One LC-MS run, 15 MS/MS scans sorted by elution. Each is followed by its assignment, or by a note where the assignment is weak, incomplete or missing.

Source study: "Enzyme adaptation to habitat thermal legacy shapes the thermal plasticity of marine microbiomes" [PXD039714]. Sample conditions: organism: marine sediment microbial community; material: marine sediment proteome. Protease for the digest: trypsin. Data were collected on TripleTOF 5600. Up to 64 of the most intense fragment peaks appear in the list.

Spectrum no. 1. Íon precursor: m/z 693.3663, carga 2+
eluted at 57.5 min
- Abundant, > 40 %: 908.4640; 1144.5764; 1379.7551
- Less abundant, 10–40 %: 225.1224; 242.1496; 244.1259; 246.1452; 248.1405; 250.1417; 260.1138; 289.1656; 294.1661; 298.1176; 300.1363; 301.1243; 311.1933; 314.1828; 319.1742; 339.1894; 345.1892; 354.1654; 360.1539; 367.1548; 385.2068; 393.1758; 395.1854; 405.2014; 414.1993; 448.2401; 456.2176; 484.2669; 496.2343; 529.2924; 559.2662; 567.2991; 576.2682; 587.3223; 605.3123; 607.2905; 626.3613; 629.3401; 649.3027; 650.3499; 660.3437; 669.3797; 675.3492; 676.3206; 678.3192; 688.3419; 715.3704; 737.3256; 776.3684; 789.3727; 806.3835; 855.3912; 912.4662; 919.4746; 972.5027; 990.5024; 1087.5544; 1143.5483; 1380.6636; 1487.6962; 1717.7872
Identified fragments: y4 at 448.2401 | y6 +TE at 678.3192 | y7 +Q at 806.3835 | y8 +I at 919.4746 | y9 +A at 990.5024 | y10 +P at 1087.5544 | y11 +G at 1144.5764 | b2 +LQ at 242.1496 | y5-H2O at 559.2662 | y7-NH3 at 789.3727 | y7-NH3++ at 395.1854 | y9-H2O at 972.5027 | b2-NH3 at 225.1224
Potential peptides:
1. LQGPAIQTEEATK (firm)
Elemental formula: C59H100N16O22; Intensity explained: 30%; Neutral mass: 1384.718 Da

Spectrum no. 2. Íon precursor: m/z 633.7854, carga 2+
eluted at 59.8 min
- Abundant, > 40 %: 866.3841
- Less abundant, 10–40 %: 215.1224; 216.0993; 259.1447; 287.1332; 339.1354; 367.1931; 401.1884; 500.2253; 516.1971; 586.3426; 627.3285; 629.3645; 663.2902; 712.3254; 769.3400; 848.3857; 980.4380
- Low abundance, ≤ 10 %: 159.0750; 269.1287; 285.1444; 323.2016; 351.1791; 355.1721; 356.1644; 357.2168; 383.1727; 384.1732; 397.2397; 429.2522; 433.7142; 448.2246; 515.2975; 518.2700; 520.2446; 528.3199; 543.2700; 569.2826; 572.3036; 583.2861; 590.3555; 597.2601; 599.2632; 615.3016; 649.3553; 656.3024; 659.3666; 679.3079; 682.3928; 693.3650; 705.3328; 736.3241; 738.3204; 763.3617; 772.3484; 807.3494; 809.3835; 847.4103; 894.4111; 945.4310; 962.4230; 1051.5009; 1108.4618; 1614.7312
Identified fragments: y3 +YGK at 367.1931 | y4 +C[+45.9877] at 516.1971 | y6 +PV at 712.3254 | y7 +G at 769.3400 | y8 +P at 866.3841 | y9 +N at 980.4380 | b2 +SA at 159.0750 | b3 +G at 216.0993 | b4 +A at 287.1332 | b4-H2O at 269.1287 | b5-H2O at 383.1727
Potential peptides:
1. SAGANPGPVC[+45.9877]YGK (good)
Neutral mass: 1265.556 Da

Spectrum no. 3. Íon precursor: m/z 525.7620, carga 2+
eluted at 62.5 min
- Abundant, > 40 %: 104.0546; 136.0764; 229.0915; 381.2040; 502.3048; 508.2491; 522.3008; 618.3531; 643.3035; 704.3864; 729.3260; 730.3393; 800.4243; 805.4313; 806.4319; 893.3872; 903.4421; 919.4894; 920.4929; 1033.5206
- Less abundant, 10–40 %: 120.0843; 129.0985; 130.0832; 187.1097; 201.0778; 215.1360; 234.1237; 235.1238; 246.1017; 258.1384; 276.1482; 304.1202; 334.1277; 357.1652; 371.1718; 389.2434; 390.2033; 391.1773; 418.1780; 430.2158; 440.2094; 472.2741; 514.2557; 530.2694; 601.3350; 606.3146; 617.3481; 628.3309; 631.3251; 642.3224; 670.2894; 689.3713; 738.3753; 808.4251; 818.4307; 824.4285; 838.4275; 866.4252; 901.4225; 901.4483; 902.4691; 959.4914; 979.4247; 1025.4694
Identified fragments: y3 +LEK at 389.2434 | y5 +DL at 617.3481 | y6 +S at 704.3864 | y7 +T at 805.4313 | y8 +N at 919.4894 | y8-H2O at 901.4483 | y8-NH3 at 902.4691 | Imm-M at 104.0546
Potential peptides:
1. MNTSDLLEK (firm)
Elemental formula: C43H75N11O17S; Intensity explained: 16%; Neutral mass: 1049.509 Da

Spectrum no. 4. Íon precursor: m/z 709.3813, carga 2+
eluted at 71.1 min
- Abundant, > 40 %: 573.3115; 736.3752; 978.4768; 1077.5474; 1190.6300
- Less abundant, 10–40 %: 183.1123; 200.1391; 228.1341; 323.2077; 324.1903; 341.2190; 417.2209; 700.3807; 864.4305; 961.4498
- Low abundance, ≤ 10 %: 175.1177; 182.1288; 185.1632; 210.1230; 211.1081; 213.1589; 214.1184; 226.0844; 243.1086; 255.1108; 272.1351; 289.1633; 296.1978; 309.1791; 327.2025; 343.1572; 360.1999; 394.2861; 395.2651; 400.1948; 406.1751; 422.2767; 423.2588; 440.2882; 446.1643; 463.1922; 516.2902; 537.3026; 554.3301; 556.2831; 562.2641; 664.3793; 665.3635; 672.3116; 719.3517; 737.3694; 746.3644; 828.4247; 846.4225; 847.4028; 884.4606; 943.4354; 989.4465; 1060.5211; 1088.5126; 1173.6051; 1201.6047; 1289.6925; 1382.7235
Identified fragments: y1 +R at 175.1177 | y2 +N at 289.1633 | y3 +A at 360.1999 | y4 +G at 417.2209 | y5 +V at 516.2902 | y6 +G at 573.3115 | y7 +Y at 736.3752 | y8 +Q at 864.4305 | y9 +N at 978.4768 | y10 +V at 1077.5474 | y11 +L at 1190.6300 | y12 +V at 1289.6925 | b2 +QV at 228.1341 | b3 +L at 341.2190 | b4 +V at 440.2882 | b5 +N at 554.3301 | y2-NH3 at 272.1351 | y4-NH3 at 400.1948 | y6-NH3 at 556.2831 | y7-NH3 at 719.3517 | y8-NH3 at 847.4028 | y9-NH3 at 961.4498 | y10-NH3 at 1060.5211 | y11-NH3 at 1173.6051 | b2-H2O at 210.1230 | b2-NH3 at 211.1081 | b3-H2O at 323.2077 | b3-NH3 at 324.1903 | b4-H2O at 422.2767 | b4-NH3 at 423.2588 | b5-NH3 at 537.3026 | b6-H2O at 664.3793 | b6-NH3 at 665.3635 | b7-NH3 at 828.4247 | b8-H2O at 884.4606 | a2 at 200.1391 | p-H2O++ at 700.3807 | int. VL-CO at 185.1632 | int. VL at 213.1589 | int. VN at 214.1184 | int. NQ at 243.1086 | int. LVN at 327.2025 | int. NQY at 406.1751 | int. NQYG at 463.1922
Potential peptides:
1. QVLVNQYGVGANR (firm)
Elemental formula: C61H100N20O19; Intensity explained: 89%; Neutral mass: 1416.748 Da

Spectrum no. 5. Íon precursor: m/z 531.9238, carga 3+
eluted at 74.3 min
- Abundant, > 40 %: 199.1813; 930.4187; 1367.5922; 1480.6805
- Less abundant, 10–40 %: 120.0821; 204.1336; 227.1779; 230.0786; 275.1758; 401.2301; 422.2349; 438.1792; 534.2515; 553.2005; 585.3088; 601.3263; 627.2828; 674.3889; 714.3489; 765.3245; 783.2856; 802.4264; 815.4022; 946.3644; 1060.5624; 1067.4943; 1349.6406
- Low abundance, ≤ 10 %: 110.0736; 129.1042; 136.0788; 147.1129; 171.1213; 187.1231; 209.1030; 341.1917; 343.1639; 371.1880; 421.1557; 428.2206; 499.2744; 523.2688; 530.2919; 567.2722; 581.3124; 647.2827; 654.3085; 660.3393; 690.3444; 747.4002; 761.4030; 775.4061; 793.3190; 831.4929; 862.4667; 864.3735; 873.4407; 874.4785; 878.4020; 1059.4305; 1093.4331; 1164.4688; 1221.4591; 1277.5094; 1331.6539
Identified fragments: y1 +K at 147.1129 | y2 +G at 204.1336 | y3 +A at 275.1758 | y4 +F at 422.2349 | y5 +Y at 585.3088 | y6 +E at 714.3489 | y7 +T at 815.4022 | y8 +D at 930.4187 | y9 +H at 1067.4943 | y9++ at 534.2515 | y11++ +DA at 627.2828 | y12 +N at 1367.5922 | y13 +I at 1480.6805 | b2 +II at 227.1779 | y1-H2O at 129.1042 | a2 at 199.1813 | int. AH at 209.1030 | int. ND at 230.0786 | int. IND at 343.1639 | int. NDAH at 438.1792 | Imm-H at 110.0736 | Imm-F at 120.0821 | Imm-Y at 136.0788
Potential peptides:
1. IINDAHDTEYFAGK (firm)
Elemental formula: C71H104N18O24; Intensity explained: 55%; Neutral mass: 1592.750 Da

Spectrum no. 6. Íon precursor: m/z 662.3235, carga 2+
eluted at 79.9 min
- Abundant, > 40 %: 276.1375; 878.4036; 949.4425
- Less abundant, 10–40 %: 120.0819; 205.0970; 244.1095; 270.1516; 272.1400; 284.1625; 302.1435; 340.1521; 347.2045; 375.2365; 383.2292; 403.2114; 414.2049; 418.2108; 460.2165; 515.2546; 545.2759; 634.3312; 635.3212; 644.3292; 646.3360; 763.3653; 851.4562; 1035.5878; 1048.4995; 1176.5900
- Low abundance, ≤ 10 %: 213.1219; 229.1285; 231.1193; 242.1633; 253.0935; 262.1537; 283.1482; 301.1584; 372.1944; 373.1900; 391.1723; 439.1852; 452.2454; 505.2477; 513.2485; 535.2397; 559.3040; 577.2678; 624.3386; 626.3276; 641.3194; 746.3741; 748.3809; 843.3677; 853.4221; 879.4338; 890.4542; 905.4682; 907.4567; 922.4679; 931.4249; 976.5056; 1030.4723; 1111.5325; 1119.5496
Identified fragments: y3 +VTR at 375.2365 | y5 +ME at 635.3212 | y6 +Q at 763.3653 | y7 +D at 878.4036 | y8 +A at 949.4425 | y9 +V at 1048.4995 | y10 +A at 1119.5496 | y11 +G at 1176.5900 | b2 +FG at 205.0970 | b3 +A at 276.1375 | y6-H2O++ at 373.1900 | y8-H2O at 931.4249 | b10-H2O at 1030.4723 | Imm-F at 120.0819
Potential peptides:
1. FGAVADQMEVTR (firm)
Elemental formula: C56H90N16O19S; Intensity explained: 41%; Neutral mass: 1322.632 Da

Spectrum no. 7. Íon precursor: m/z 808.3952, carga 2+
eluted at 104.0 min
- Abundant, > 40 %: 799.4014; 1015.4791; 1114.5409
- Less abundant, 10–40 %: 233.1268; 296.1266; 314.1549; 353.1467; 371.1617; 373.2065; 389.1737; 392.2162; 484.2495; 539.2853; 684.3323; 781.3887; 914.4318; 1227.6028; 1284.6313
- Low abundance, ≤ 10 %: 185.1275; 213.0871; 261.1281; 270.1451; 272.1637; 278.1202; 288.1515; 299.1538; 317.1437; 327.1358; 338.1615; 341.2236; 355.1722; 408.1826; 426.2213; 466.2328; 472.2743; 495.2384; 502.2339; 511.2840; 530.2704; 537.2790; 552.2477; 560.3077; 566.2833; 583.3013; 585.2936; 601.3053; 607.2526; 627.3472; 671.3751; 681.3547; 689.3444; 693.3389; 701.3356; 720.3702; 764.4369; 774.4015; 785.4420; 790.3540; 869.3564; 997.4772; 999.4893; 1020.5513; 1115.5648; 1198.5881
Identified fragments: y4 at 392.2162 | y5 +F at 539.2853 | y7 +PY at 799.4014 | y9 +TD at 1015.4791 | y10 +V at 1114.5409 | y11 +L at 1227.6028 | y12 +G at 1284.6313 | y13++ +T at 693.3389 | b4 at 389.1737 | b9 at 914.4318 | y3-NH3 at 288.1515 | y6-H2O at 684.3323 | y7-H2O at 781.3887 | y9-H2O at 997.4772 | b2-H2O at 213.0871 | b4-H2O at 371.1617 | b5-H2O at 484.2495 | b6-H2O at 583.3013 | int. TTGL at 373.2065 | int. PYFSG at 552.2477
Potential peptides:
1. ETTGLVTDPYFSGTK (firm)
Elemental formula: C72H110N16O26; Intensity explained: 56%; Neutral mass: 1614.776 Da

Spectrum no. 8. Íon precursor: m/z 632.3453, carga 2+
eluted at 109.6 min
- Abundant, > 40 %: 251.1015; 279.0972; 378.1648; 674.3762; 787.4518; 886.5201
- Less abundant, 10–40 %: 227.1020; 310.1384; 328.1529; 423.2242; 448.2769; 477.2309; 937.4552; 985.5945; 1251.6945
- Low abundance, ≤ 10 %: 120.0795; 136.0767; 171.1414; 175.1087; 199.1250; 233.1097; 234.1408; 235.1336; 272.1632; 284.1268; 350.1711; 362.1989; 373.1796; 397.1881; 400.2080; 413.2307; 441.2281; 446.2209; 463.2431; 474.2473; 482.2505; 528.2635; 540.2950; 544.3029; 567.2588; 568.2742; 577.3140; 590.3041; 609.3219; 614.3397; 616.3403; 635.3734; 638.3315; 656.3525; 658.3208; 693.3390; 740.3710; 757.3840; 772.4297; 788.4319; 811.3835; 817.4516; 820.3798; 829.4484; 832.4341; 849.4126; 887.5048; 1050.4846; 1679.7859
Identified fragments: y2 +SK at 234.1408 | y4 +TI at 448.2769 | y5 +E at 577.3140 | y6 +P at 674.3762 | y7 +L at 787.4518 | y8 +V at 886.5201 | y9 +V at 985.5945 | b2 +DY at 279.0972 | b3 +V at 378.1648 | b4 +V at 477.2309 | y6-H2O at 656.3525 | a2 at 251.1015 | a3 at 350.1711 | int. PE at 227.1020 | int. PETIS at 528.2635 | Imm-Y at 136.0767
Potential peptides:
1. DYVVLPETISK (firm)
Elemental formula: C58H94N12O19; Intensity explained: 60%; Neutral mass: 1262.676 Da

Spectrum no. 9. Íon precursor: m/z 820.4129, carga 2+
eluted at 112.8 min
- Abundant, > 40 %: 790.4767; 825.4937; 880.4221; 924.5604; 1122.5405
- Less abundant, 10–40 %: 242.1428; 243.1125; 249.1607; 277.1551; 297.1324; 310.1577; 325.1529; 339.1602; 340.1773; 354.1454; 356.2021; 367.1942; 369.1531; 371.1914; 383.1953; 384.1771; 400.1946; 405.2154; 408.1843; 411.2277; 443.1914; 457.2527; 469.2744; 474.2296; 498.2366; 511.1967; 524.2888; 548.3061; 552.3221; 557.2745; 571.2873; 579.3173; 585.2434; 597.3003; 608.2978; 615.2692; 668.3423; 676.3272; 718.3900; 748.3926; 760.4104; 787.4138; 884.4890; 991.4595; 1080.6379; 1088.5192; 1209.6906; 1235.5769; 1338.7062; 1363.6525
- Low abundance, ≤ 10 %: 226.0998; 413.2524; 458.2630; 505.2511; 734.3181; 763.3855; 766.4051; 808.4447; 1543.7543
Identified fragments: y3 +GYK at 367.1942 | y4 +M at 498.2366 | y5 +V at 597.3003 | y6 +A at 668.3423 | y8 +PD at 880.4221 | y10 +NQ at 1122.5405 | y12 +QL at 1363.6525 | b2 +YI at 277.1551 | b3 +Q at 405.2154 | b6 +LNQ at 760.4104 | y9-NH3 at 991.4595 | a2 at 249.1607 | int. IQLN at 469.2744
Potential peptides:
1. YIQLNQPDAVMGYK (firm)
Elemental formula: C74H114N18O22S; Intensity explained: 27%; Neutral mass: 1638.811 Da

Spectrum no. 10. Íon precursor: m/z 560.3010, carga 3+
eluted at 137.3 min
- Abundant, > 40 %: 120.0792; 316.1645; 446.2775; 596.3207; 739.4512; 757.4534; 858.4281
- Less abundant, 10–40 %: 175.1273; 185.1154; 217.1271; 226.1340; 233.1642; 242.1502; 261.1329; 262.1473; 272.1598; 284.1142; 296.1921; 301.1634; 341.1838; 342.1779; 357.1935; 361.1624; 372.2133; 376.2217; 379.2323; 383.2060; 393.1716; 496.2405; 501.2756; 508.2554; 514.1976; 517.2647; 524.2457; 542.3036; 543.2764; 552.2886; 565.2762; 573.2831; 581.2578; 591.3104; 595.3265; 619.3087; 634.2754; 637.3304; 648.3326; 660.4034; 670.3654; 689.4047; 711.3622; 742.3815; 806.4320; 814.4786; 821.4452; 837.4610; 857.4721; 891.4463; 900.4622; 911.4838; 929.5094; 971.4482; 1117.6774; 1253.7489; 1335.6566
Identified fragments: y2 +SR at 262.1473 | y4 +AI at 446.2775 | y6 +TL at 660.4034 | y7 +P at 757.4534 | y7++ at 379.2323 | y9 +GD at 929.5094 | b2 +IQ at 242.1502 | y7-H2O at 739.4512 | y9-H2O at 911.4838 | int. AIS at 272.1598
Potential peptides:
1. IQYTMIGDPTLAISR (good)
Elemental formula: C74H123N19O23S; Intensity explained: 23%; Neutral mass: 1677.881 Da

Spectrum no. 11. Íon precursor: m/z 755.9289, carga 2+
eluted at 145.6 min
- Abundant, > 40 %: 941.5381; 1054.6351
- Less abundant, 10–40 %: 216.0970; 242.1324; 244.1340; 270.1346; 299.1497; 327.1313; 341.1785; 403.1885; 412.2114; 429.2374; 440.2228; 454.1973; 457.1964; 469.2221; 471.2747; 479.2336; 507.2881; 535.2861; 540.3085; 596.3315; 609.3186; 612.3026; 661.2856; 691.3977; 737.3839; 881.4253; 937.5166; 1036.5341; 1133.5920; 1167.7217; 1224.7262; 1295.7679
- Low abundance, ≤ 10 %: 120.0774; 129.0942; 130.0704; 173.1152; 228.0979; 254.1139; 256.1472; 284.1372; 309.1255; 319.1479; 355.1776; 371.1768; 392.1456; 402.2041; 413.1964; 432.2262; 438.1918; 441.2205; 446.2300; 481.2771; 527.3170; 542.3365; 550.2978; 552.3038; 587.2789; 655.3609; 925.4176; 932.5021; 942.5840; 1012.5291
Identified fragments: y8 at 941.5381 | y8++ at 471.2747 | y9 +L at 1054.6351 | y10 +I at 1167.7217 | y11 +G at 1224.7262 | y12 +A at 1295.7679 | b2 +TN at 216.0970 | b4-NH3 at 327.1313 | b6-H2O at 552.3038
Potential peptides:
1. TNAGILPVQEIISR (good)
Elemental formula: C66H115N19O21; Intensity explained: 32%; Neutral mass: 1509.843 Da

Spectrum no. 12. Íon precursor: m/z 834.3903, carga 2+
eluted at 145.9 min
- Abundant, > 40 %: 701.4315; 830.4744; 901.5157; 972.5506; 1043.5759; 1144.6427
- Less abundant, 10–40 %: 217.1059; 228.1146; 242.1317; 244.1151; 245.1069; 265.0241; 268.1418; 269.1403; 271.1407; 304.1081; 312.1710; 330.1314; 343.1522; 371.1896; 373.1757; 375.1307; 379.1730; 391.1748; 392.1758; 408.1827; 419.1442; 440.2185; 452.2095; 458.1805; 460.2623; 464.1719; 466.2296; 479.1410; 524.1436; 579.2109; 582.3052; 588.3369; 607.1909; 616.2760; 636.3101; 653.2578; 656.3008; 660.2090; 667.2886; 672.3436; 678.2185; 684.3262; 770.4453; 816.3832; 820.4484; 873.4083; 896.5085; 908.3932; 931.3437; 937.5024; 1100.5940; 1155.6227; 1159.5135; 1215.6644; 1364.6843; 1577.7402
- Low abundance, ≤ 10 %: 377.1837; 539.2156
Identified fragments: y5 at 588.3369 | y6 +L at 701.4315 | y7 +E at 830.4744 | y8 +A at 901.5157 | y9 +A at 972.5506 | y10 +A at 1043.5759 | y11 +T at 1144.6427 | y12 +A at 1215.6644 | y13 +C[+45.9877] at 1364.6843 | b3 +STD at 304.1081 | b5 +C[+45.9877]A at 524.1436 | b6-H2O at 607.1909 | b7-H2O at 678.2185
Potential peptides:
1. STDC[+45.9877]ATAAAELQSVVR (good)
Neutral mass: 1666.766 Da

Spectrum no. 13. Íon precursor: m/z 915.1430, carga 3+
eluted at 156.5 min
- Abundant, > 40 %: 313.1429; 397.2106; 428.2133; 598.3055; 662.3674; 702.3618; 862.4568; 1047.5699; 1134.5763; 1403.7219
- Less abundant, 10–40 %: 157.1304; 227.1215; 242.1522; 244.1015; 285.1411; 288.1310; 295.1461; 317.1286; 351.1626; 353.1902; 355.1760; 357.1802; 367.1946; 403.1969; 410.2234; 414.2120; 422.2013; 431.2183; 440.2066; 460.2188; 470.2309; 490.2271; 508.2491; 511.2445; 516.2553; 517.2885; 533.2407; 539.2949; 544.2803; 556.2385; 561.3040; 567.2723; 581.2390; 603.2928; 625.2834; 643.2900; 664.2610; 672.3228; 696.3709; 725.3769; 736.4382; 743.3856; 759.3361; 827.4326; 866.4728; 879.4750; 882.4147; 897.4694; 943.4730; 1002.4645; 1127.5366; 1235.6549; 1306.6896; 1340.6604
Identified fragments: y6 at 662.3674 | y10 at 1047.5699 | y12 +TS at 1235.6549 | y13 +A at 1306.6896 | y14 +P at 1403.7219 | y14++ at 702.3618 | b3 +AVA at 242.1522 | b13 at 1340.6604 | b9-NH3 at 862.4568 | int. AIDQ at 428.2133
Potential peptides:
1. AVAIDQPIADFQAPATSGQTVSLSDLK (tentative)
Neutral mass: 2742.407 Da

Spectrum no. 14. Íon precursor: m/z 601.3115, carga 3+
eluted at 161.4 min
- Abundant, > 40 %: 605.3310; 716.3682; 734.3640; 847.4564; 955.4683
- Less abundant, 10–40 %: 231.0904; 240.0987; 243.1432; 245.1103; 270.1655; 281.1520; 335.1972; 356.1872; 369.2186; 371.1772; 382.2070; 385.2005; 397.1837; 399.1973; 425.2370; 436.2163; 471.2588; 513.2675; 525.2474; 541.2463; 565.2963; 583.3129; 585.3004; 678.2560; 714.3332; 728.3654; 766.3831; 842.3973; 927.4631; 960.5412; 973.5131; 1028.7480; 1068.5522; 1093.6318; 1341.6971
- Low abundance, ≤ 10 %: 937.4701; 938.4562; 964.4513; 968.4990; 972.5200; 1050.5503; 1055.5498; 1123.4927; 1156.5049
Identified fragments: y3 +TSK at 335.1972 | y6 +QAA at 605.3310 | y7 +E at 734.3640 | y8 +L at 847.4564 | y9 +L at 960.5412 | b6 at 585.3004 | b7 +E at 714.3332 | b8 +Q at 842.3973 | b9 +L at 955.4683 | b10 +L at 1068.5522 | y7-H2O at 716.3682 | b9-H2O at 937.4701 | b9-NH3 at 938.4562 | b10-H2O at 1050.5503
Potential peptides:
1. TPDASIEQLLEQAATSK (fair)
2. TPDASIEQLLEQATSAK (speculative)
Another sequence also explains some of the peaks.
Neutral mass: 1800.913 Da

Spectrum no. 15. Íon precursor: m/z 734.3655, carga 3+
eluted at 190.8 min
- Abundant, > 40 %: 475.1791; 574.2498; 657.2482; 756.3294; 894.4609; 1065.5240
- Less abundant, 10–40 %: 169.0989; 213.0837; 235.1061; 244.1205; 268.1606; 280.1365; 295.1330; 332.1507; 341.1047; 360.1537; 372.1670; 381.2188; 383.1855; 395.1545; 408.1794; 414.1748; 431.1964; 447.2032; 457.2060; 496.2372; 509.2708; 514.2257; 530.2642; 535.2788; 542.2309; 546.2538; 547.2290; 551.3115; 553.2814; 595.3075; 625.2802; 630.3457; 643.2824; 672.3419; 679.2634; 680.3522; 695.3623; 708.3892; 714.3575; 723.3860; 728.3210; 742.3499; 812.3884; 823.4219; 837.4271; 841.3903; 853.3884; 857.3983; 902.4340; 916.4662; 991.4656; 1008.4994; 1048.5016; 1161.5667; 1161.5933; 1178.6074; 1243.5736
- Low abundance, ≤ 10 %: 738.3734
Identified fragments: y3 +SFK at 381.2188 | y4 +D at 496.2372 | y5 +V at 595.3075 | y6 +I at 708.3892 | y7 +E at 837.4271 | y8 +G at 894.4609 | y9 +N at 1008.4994 | y10 +G at 1065.5240 | y11 +L at 1178.6074 | y14++ +PAV at 723.3860 | b4 at 395.1545 | b5 +F at 542.2309 | b6 +D at 657.2482 | b7 +V at 756.3294 | b8 +P at 853.3884 | y9-NH3 at 991.4656 | y10-NH3 at 1048.5016 | y11-NH3 at 1161.5667 | y12-H2O++ at 630.3457 | a7 at 728.3210 | int. AP at 169.0989 | int. SF at 235.1061 | int. PDF at 360.1537 | int. APDF at 431.1964 | int. PDFD at 475.1791 | int. PDFDV at 574.2498
Potential peptides:
1. (-17.03)-QAPDFDVPAVLGNGEIVDSFK (firm)
Elemental formula: C100H149N23O33; Intensity explained: 60%; Neutral mass: 2200.075 Da